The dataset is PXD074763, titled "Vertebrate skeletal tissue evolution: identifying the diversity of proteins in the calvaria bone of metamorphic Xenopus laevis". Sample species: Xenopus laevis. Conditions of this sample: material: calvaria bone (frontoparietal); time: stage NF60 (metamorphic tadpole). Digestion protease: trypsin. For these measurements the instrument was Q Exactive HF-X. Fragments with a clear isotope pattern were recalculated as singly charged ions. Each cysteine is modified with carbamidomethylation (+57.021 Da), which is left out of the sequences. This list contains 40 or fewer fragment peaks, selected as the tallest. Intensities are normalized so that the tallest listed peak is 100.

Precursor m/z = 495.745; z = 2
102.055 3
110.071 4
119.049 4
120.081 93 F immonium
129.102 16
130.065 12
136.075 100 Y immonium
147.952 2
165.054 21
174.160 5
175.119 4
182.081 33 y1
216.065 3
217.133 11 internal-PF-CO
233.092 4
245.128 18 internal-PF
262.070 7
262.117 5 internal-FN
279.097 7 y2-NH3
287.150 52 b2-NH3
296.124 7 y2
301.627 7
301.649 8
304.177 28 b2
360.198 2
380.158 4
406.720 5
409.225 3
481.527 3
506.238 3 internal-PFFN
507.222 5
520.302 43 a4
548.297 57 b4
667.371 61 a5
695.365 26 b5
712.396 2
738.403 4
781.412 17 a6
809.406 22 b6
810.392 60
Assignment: FRPFFNY
Match probability: 95%
PTMs: none | Elemental formula: C51H63N11O10 | Theoretical neutral mass: 989.4759 Da | Share of listed intensity explained: 76% | Bonds covered: 4 of 6 | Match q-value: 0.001 | Precursor neutral mass: 989.475 Da | Order not shown by the fragments: F1-R2, P3-F4